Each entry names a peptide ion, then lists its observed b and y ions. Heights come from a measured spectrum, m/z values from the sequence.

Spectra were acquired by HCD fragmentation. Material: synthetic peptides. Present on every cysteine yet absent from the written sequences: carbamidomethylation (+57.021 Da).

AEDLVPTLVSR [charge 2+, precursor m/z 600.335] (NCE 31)
```text
175.119|30 "y1"
201.087|90 "b2"
262.151|10 "y2"
316.114|320 "b3"
336.706|30 "y6²⁺"
429.198|140 "b4"
528.266|30 "b5"
575.351|20 "y5"
672.404|999 "y6"
771.472|130 "y7"
884.556|40 "y8"
999.583|100 "y9"
```

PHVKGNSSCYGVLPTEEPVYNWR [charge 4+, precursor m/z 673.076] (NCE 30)
```text
175.119|50 "y1"
235.119|100 "b2"
334.187|60 "b3"
361.198|50 "y2"
417.716|609 "y6²⁺"
462.282|10 "b4"
475.241|110 "y3"
484.224|40 "b9²⁺"
533.265|10 "b15³⁺"
565.756|50 "b10²⁺"
594.267|310 "b11²⁺"
638.305|480 "y4"
643.801|539 "b12²⁺"
645.809|110 "y10²⁺"
700.343|480 "b13²⁺"
720.379|20 "b7"
737.373|190 "y5"
748.869|20 "b14²⁺"
799.393|80 "b15²⁺"
834.426|999 "y6"
863.914|70 "b16²⁺"
928.436|80 "b17²⁺"
963.468|150 "y7"
967.441|30 "b9"
1026.496|20 "b19²⁺"
1092.511|70 "y8"
1187.526|30 "b11"
1193.559|50 "y9"
1286.595|70 "b12"
1290.611|60 "y10"
1399.679|110 "b13"
```

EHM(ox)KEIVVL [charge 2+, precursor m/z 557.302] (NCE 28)
```text
132.102|190 "y1"
231.170|999 "y2"
267.109|170 "b2"
330.239|30 "y3"
392.687|120 "b6²⁺"
414.144|50 "b3"
442.221|400 "b7²⁺"
491.755|250 "b8²⁺"
542.239|30 "b4"
671.282|60 "b5"
700.460|30 "y6"
784.366|210 "b6"
847.496|70 "y7"
883.434|490 "b7"
982.503|40 "b8"
```

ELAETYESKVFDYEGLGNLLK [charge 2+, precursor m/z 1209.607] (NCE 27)
```text
714.451|500 "y7"
1006.557|999 "y9"
1080.013|500 "b19²⁺"
1088.544|500 "y19²⁺"
1150.563|999 "b10"
1268.652|999 "y11"
1367.721|500 "y12"
```

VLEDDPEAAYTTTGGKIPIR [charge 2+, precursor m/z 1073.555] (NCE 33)
```text
175.119|150 "y1"
213.160|340 "b2"
342.202|60 "b3"
385.256|779 "y3"
457.229|50 "b4"
498.340|180 "y4"
572.256|220 "b5"
603.846|20 "y11²⁺"
626.435|20 "y5"
639.364|60 "y12²⁺"
669.309|20 "b6"
674.883|110 "y13²⁺"
683.456|80 "y6"
739.404|30 "y14²⁺"
740.478|250 "y7"
787.930|999 "y15²⁺"
798.352|50 "b7"
841.525|240 "y8"
845.444|150 "y16²⁺"
869.389|140 "b8"
902.957|100 "y17²⁺"
940.426|110 "b9"
942.573|370 "y9"
967.479|140 "y18²⁺"
1024.021|70 "y19²⁺"
1043.621|729 "y10"
1103.489|40 "b10"
1206.684|849 "y11"
1277.721|649 "y12"
1348.758|370 "y13"
1477.801|100 "y14"
1574.854|440 "y15"
```

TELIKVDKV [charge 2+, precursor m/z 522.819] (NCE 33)
```text
118.086|60 "y1"
231.098|999 "b2"
246.181|120 "y2"
294.689|20 "y5²⁺"
344.182|390 "b3"
351.231|20 "y6²⁺"
361.208|110 "y3"
407.773|160 "y7²⁺"
457.266|60 "b4"
460.277|150 "y4"
464.279|40 "b8²⁺"
472.295|110 "y8²⁺"
588.372|390 "y5"
684.429|80 "b6"
701.456|300 "y6"
799.456|80 "b7"
814.540|410 "y7"
927.551|20 "b8"
943.582|30 "y8"
```

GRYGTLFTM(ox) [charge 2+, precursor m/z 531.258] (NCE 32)
```text
166.053|999 "y1"
214.130|50 "b2"
267.101|849 "y2"
414.169|80 "y3"
434.215|20 "b4"
448.735|20 "b8²⁺"
535.262|140 "b5"
648.346|539 "b6"
795.415|759 "b7"
896.462|240 "b8"
```

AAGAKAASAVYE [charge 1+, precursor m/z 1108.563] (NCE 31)
```text
200.103|180 "b3"
271.140|430 "b4"
399.235|460 "b5"
470.272|999 "b6"
541.309|809 "b7"
628.341|470 "b8"
699.378|789 "b9"
798.447|909 "b10"
838.430|100 "y8"
961.510|370 "b11"
966.489|80 "y10"
```

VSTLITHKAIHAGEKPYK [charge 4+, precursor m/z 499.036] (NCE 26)
```text
147.113|20 "y1"
187.108|100 "b2"
396.716|10 "y7²⁺"
407.229|10 "y3"
465.246|30 "y8²⁺"
493.940|30 "y13³⁺"
531.635|100 "y14³⁺"
557.306|20 "y10²⁺"
569.330|110 "y15³⁺"
603.012|649 "y16³⁺"
621.354|20 "y11²⁺"
632.023|999 "y17³⁺"
689.883|30 "y12²⁺"
721.388|30 "y6"
740.407|90 "y13²⁺"
792.425|40 "y7"
796.949|60 "y14²⁺"
853.491|20 "y15²⁺"
```